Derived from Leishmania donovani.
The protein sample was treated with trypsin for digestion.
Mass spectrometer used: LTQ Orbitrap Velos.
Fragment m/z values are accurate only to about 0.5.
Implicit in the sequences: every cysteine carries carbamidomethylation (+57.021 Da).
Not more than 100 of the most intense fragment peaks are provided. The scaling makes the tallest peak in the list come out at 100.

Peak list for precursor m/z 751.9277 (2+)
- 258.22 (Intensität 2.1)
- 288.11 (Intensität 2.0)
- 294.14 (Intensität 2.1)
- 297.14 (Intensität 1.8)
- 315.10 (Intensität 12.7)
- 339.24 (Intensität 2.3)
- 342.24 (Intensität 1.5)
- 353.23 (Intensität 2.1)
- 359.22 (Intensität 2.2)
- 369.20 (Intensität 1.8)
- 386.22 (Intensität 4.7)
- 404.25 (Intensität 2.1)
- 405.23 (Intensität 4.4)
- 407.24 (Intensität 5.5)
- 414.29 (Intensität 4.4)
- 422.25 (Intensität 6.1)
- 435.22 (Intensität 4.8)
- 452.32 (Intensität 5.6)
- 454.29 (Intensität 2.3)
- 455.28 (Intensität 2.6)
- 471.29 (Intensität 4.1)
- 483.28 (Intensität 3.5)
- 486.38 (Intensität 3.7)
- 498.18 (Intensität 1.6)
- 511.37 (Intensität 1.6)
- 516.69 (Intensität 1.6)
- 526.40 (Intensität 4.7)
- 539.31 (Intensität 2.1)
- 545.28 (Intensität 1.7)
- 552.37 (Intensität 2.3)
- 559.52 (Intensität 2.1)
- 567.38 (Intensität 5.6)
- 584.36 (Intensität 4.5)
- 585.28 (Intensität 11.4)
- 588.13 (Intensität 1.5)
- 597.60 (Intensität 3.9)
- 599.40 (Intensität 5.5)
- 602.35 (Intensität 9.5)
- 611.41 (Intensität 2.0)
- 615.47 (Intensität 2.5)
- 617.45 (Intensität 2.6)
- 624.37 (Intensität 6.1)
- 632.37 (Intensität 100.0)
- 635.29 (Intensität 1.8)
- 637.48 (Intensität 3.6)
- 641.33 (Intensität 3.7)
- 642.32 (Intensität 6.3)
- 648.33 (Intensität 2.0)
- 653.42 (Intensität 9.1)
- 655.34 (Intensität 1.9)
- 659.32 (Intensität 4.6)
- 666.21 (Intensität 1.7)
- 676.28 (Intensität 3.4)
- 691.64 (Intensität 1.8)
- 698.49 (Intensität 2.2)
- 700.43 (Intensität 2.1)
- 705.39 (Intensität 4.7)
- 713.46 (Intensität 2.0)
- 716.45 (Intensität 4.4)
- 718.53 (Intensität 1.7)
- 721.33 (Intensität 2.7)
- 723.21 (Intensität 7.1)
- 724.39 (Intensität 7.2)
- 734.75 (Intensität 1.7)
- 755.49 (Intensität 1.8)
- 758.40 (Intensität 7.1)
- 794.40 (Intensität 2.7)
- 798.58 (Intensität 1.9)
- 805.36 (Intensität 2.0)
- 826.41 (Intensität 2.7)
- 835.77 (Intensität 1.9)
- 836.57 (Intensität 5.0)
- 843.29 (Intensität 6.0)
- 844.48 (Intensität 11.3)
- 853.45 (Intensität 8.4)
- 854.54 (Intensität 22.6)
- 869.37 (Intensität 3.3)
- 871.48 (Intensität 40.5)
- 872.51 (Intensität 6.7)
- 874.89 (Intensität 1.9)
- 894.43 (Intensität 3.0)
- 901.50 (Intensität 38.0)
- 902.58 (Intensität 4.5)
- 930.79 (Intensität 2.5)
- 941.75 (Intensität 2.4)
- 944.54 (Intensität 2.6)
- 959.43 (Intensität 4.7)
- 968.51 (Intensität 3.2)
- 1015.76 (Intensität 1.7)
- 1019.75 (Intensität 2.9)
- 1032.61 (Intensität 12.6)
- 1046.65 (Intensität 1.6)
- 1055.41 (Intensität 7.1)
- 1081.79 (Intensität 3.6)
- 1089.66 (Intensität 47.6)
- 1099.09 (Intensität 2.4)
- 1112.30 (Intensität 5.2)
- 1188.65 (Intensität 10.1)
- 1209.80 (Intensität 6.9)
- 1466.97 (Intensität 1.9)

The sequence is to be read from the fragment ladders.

At charge 2+, a precursor m/z of 751.9277 gives a neutral mass of 1501.841 Da.

Stepping through the y ions from the C-terminus, beginning from water plus a proton (19.018):
y2 294.14: +275.12 = a mass that would fit C(+57.02) + D, or F + K/Q, or K/Q + M(+15.99)
y3 422.25: +128.11 = K/Q
y5 632.37: +210.12 = a mass that would fit L/I + P
y7 844.48: +212.11 = a mass that would fit D + P, or L/I + V
y8 901.50: +57.02 = G
y9 1032.61: +131.11 = M
y10 1089.66: +57.05 = G
y11 1188.65: +98.99 = V
Between the last y ion and the whole peptide (MH+): 314.20 = a mass that would fit K/Q + W

b-ion series, N-terminus onward, starting at 1.007 (a proton):
b(n) 315.10: +314.09 = a mass that would fit K/Q + W
b(n) 414.29: +99.19 = V
b(n) 471.29: +57.00 = G
b(n) 602.35: +131.06 = M
b(n) 659.32: +56.97 = G
b(n) 758.40: +99.08 = V
b(n) 871.48: +113.08 = L/I
b(n) 968.51: +97.03 = P
b(n) 1209.80: +241.29 = a mass that would fit K/Q + L/I
Mass difference, last b ion to MH+ minus H2O: 275.04 = a mass that would fit C(+57.02) + D, or F + K/Q, or K/Q + M(+15.99)

Given the precursor mass, the b ion at 968.51 and the y ion at 422.25 break bonds that are 113.10 apart: L/I

Result: [314.09 Da]VGMGVLPL(K/Q)[275.12 Da], incomplete where a mass is shown. Leu and Ile weigh the same, so both are written L.

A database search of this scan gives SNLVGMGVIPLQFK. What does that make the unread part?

SNL accounts for the 314.09 gap (calc. 314.159).
FK accounts for the 275.12 gap (calc. 275.163).
The peptide's calculated mass is 1501.833 Da.

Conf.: 99%
Annotated peaks: 294.14 y2, 297.14 b3-H2O, 315.10 b3, 386.22 a4, 404.25 y3-H2O, 405.23 y3-NH3, 414.29 b4, 422.25 y3, 454.29 b5-NH3, 471.29 b5, 584.36 b6-H2O, 585.28 b6-NH3, 602.35 b6, 632.37 y5, 641.33 b7-H2O, 642.32 b7-NH3, 659.32 b7, 758.40 b8, 844.48 y7, 853.45 b9-H2O, 854.54 b9-NH3, 871.48 b9, 872.51 b9 iso1, 901.50 y8, 902.58 y8 iso1, 968.51 b10, 1032.61 y9, 1089.66 y10, 1188.65 y11, 1209.80 b12